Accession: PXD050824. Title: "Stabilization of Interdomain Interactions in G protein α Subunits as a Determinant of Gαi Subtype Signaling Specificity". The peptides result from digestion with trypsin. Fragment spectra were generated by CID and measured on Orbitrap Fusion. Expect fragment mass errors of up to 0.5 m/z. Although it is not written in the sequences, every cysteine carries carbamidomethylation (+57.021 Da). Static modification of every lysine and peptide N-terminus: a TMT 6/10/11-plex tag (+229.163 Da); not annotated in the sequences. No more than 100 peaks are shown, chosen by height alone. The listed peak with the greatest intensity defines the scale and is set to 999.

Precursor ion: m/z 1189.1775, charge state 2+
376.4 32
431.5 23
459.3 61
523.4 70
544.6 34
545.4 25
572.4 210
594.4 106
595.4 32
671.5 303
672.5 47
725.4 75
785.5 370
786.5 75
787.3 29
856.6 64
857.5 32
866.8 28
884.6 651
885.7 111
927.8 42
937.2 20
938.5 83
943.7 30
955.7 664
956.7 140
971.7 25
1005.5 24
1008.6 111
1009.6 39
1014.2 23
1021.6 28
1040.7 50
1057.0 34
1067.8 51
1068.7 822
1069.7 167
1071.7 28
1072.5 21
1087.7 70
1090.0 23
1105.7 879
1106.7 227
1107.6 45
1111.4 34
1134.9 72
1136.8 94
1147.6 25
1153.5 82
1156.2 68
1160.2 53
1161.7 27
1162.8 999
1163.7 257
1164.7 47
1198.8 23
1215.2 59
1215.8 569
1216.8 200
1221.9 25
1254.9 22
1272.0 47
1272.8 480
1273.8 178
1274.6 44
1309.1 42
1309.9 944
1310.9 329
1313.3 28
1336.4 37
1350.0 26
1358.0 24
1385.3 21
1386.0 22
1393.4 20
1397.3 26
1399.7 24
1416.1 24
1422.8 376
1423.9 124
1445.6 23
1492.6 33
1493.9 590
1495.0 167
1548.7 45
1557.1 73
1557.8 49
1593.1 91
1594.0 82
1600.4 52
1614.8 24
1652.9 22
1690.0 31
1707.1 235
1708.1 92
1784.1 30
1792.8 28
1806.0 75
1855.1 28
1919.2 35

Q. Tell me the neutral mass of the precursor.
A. 2376.340 Da, i.e. (m/z − 1.00728) × 2.

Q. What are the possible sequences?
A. TQLVNVAIFGPPWMAFK
Est. probability: 99%
Close rivals: none close

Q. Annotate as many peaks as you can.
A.
376.4  y1
431.5  a2
459.3  b2
523.4  y2
572.4  b3
594.4  y3
595.4  y3 isotope
671.5  b4
672.5  b4 isotope
725.4  y4
785.5  b5
786.5  b5 isotope
856.6  a6
884.6  b6
885.7  b6 isotope
955.7  b7
956.7  b7 isotope
1008.6  y6
1009.6  y6 isotope
1068.7  b8
1069.7  b8 isotope
1087.7  y7-H2O
1105.7  y7
1106.7  y7 isotope
1162.8  y8
1163.7  y8 isotope
1198.8  b9-NH3
1215.8  b9
1216.8  b9 isotope
1254.9  b10-H2O
1272.8  b10
1273.8  b10 isotope
1309.9  y9
1310.9  y9 isotope
1422.8  y10
1423.9  y10 isotope
1493.9  y11
1495.0  y11 isotope
1593.1  y12
1594.0  y12 isotope
1652.9  b13
1690.0  y13-NH3
1707.1  y13
1708.1  y13 isotope
1784.1  b14
1806.0  y14
1855.1  b15
1919.2  y15

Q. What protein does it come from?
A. Cell surface glycoprotein MUC18 (MCAM, P43121), residues 420 to 436.